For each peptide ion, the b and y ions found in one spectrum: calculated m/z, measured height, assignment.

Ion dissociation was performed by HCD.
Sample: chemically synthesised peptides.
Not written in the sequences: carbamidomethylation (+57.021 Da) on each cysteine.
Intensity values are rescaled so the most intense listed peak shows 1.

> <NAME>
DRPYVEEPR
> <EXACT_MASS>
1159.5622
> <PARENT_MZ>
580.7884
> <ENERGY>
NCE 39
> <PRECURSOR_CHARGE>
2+
mass/charge,Rel. Int.,label
272.172,1.000,y2
889.441,0.473,y7
175.119,0.257,y1
523.275,0.199,y8²⁺
272.135,0.194,b2
760.362,0.159,b6
629.325,0.097,y5
792.389,0.095,y6
631.320,0.055,b5
401.214,0.052,y3
530.257,0.045,y4
532.251,0.038,b4
445.224,0.038,y7²⁺
986.458,0.014,b8

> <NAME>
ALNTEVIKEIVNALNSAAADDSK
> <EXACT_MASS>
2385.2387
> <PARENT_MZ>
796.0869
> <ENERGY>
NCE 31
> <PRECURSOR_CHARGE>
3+
mass/charge,Rel. Int.,label
878.385,1.000,y9
764.342,0.504,y8
991.469,0.467,y10
677.310,0.387,y7
698.396,0.347,b13²⁺
606.273,0.322,y6
998.552,0.297,b9
1176.549,0.265,y12
535.236,0.243,y5
185.128,0.235,b2
1111.636,0.214,b10
299.171,0.194,b3
1062.506,0.185,y11
234.145,0.176,y2
628.330,0.149,b6
464.199,0.143,y4
349.172,0.142,y3
662.877,0.142,b12²⁺
1101.566,0.136,y21²⁺
1210.704,0.133,b11
1044.545,0.127,y20²⁺
499.779,0.122,b9²⁺
1275.618,0.107,y13
400.219,0.105,b4
529.262,0.087,b5
556.322,0.086,b10²⁺
741.414,0.086,b7
605.856,0.081,b11²⁺
147.113,0.079,y1
855.475,0.079,b16²⁺
823.423,0.078,y16²⁺
994.021,0.074,y19²⁺
929.499,0.059,y18²⁺
1324.747,0.047,b12

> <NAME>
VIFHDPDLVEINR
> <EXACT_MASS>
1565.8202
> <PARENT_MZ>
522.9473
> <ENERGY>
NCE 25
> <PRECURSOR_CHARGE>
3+
mass/charge,Rel. Int.,label
531.289,1.000,y4
937.478,0.613,b8
824.394,0.351,b7
630.357,0.338,y5
402.246,0.281,y3
677.841,0.241,y11²⁺
315.682,0.097,y5²⁺
469.243,0.093,b8²⁺
412.701,0.086,b7²⁺
1036.546,0.084,b9
734.383,0.072,y12²⁺
289.162,0.067,y2
213.160,0.066,b2
955.521,0.060,y8
743.441,0.045,y6
1070.548,0.036,y9
604.307,0.034,y10²⁺
478.264,0.026,y8²⁺
175.119,0.025,y1
518.777,0.025,b9²⁺
1165.589,0.023,b10
372.224,0.017,y6²⁺
266.148,0.015,y4²⁺
497.287,0.008,b4
583.298,0.007,b10²⁺

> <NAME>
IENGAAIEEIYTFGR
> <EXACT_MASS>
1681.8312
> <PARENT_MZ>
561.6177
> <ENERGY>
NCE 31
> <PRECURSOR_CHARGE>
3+
mass/charge,Rel. Int.,label
643.320,1.000,y5
243.134,0.546,b2
175.119,0.395,y1
480.257,0.339,y4
756.404,0.324,y6
885.446,0.307,y7
556.273,0.301,b6
232.140,0.246,y2
1014.489,0.230,y8
379.209,0.195,y3
927.442,0.190,b9
798.399,0.184,b8
669.357,0.145,b7
357.177,0.058,b3

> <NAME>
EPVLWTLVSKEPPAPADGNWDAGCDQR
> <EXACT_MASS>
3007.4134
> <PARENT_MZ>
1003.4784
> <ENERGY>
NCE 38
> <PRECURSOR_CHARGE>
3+
mass/charge,Rel. Int.,label
303.178,1.000,y2
706.294,0.639,y6
1178.464,0.296,y10
175.119,0.157,y1
821.321,0.155,y7
1461.581,0.137,y13
635.257,0.127,y5
326.171,0.105,b3
227.103,0.103,b2
863.866,0.100,y16²⁺
439.255,0.094,b4
1007.400,0.085,y8
1293.491,0.070,y11
1726.724,0.069,y16
731.294,0.064,y13²⁺
1629.671,0.044,y15
1364.528,0.038,y12
1532.618,0.033,y14
1121.443,0.032,y9
418.204,0.031,y3
578.235,0.029,y4
625.334,0.028,b5
726.382,0.022,b6
561.225,0.013,y9²⁺
839.466,0.012,b7
766.813,0.009,y14²⁺
815.339,0.009,y15²⁺

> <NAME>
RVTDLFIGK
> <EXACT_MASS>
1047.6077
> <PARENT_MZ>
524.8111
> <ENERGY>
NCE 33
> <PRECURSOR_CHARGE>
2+
mass/charge,Rel. Int.,label
732.404,1.000,b6
204.134,0.952,y2
585.336,0.554,b5
472.251,0.448,b4
845.488,0.306,b7
317.218,0.253,y3
147.113,0.249,y1
902.509,0.166,b8
577.371,0.074,y5
464.287,0.048,y4
366.706,0.014,b6²⁺
357.224,0.013,b3
793.445,0.011,y7
892.514,0.010,y8
293.171,0.008,b5²⁺
256.177,0.007,b2
423.248,0.006,b7²⁺
692.398,0.005,y6
451.758,0.003,b8²⁺

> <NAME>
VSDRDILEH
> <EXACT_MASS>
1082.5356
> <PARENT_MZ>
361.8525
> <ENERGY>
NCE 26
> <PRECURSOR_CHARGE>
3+
mass/charge,Rel. Int.,label
492.741,1.000,y8²⁺
156.077,0.287,y1
449.225,0.111,y7²⁺
391.711,0.043,y6²⁺
285.119,0.037,y2
398.203,0.026,y3
573.263,0.012,b5
187.108,0.010,b2
511.287,0.008,y4
287.135,0.006,b5²⁺
626.314,0.006,y5
686.347,0.005,b6

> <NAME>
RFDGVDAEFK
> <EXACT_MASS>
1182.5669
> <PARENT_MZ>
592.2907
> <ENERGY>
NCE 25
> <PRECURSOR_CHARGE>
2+
mass/charge,Rel. Int.,label
294.181,1.000,y2
890.400,0.847,b8
690.321,0.540,b6
494.261,0.437,y4
147.113,0.293,y1
1037.469,0.271,b9
419.204,0.226,b3
765.378,0.139,y7
761.358,0.111,b7
575.294,0.052,b5
381.182,0.040,b7²⁺
423.224,0.033,y3
445.704,0.028,b8²⁺
609.288,0.027,y5
1027.473,0.026,y9
304.177,0.020,b2
880.405,0.017,y8
345.664,0.011,b6²⁺
519.238,0.007,b9²⁺
476.225,0.006,b4

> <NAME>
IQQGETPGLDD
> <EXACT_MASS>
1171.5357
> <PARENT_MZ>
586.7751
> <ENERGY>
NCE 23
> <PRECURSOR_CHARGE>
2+
mass/charge,Rel. Int.,label
617.278,1.000,y6
516.230,0.970,y5
556.273,0.541,b5
249.072,0.481,y2
657.320,0.323,b6
924.479,0.283,b9
811.394,0.139,b8
242.150,0.116,b2
370.208,0.102,b3
134.045,0.065,y1
362.156,0.036,y3
1039.505,0.032,b10
803.342,0.027,y8
427.230,0.026,b4
419.177,0.025,y4
931.400,0.012,y9

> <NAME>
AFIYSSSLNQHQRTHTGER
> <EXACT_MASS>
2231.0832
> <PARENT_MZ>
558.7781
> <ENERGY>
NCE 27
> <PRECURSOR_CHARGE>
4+
mass/charge,Rel. Int.,label
634.305,1.000,y16³⁺
579.951,0.541,y15³⁺
869.422,0.461,y15²⁺
672.000,0.364,y17³⁺
219.113,0.330,b2
825.906,0.218,y14²⁺
550.940,0.175,y14³⁺
950.954,0.118,y16²⁺
682.332,0.107,y11²⁺
782.390,0.100,y13²⁺
332.197,0.088,b3
738.874,0.066,y12²⁺
521.929,0.061,y13³⁺
545.274,0.039,b14³⁺
561.282,0.038,y9²⁺
625.311,0.036,y10²⁺
492.752,0.033,y8²⁺
428.723,0.019,y7²⁺
175.119,0.017,y1
817.408,0.015,b14²⁺
599.290,0.012,y5
455.224,0.011,y11³⁺
462.231,0.010,y4
492.919,0.009,y12³⁺
721.023,0.009,y18³⁺
582.292,0.008,b5
495.260,0.006,b4

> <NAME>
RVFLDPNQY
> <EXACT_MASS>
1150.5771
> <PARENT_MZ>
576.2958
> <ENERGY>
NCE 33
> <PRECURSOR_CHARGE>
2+
mass/charge,Rel. Int.,label
631.356,1.000,b5
842.452,0.169,b7
516.329,0.151,b4
182.081,0.070,y1
403.245,0.063,b3
728.409,0.057,b6
970.510,0.044,b8
485.759,0.039,b8²⁺
310.140,0.029,y2
521.235,0.028,y4
421.730,0.028,b7²⁺
364.708,0.020,b6²⁺
256.177,0.019,b2
316.182,0.008,b5²⁺
424.183,0.005,y3
636.262,0.003,y5
258.668,0.001,b4²⁺

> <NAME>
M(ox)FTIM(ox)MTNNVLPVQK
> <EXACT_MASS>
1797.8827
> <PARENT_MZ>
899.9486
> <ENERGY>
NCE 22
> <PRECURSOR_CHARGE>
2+
mass/charge,Rel. Int.,label
471.293,1.000,y4
1328.605,0.302,b11
584.377,0.152,y5
1290.654,0.146,y11
1215.521,0.101,b10
295.111,0.084,b2
1012.579,0.079,y9
1143.619,0.071,y10
275.171,0.066,y2
656.278,0.054,b5
396.159,0.050,b3
911.531,0.049,y8
1403.739,0.044,y12
797.488,0.037,y7
509.243,0.037,b4
888.366,0.034,b7
1116.452,0.033,b9
147.113,0.033,y1
1504.786,0.030,y13
1524.726,0.020,b13
787.319,0.019,b6
752.897,0.018,y13²⁺
683.445,0.013,y6
826.431,0.013,y14²⁺
645.831,0.012,y11²⁺
1002.409,0.011,b8
374.240,0.010,y3